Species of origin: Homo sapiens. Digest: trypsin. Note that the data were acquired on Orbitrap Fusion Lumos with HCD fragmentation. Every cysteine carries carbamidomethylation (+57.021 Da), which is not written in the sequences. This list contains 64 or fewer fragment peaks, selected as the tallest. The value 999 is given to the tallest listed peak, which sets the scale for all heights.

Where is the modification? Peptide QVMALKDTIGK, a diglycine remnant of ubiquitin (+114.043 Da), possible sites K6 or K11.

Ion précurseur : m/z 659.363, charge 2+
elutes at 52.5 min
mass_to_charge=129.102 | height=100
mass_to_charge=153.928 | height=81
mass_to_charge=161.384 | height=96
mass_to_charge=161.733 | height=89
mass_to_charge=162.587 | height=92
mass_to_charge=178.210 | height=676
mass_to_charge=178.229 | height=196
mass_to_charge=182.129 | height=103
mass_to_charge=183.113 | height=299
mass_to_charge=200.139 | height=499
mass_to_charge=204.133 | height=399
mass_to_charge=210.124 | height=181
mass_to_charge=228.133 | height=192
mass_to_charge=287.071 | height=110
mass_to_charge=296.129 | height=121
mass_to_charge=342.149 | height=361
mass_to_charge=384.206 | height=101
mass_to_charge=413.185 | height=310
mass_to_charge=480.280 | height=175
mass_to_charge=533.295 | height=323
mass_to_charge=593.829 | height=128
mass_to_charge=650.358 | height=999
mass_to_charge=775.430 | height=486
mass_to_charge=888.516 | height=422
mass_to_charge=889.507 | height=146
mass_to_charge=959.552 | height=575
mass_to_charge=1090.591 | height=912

Site: K6. Peptide: QVMALK[GG]DTIGK. Take y(2) at 204.133 and y(5) at 533.295: this evidence fits K6 and not K11.

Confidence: almost certain
Ion assignments: 129.102 (y(1)-18), 200.139 (a(2)), 204.133 (y(2)), 210.124 (b(2)-18), 228.133 (b(2)), 342.149 (b(3)-17), 413.185 (b(4)-17), 480.280 (y(8)^2), 533.295 (y(5)), 650.358 (precursor-18^2), 775.430 (y(6)), 888.516 (y(7)), 959.552 (y(8)), 1090.591 (y(9))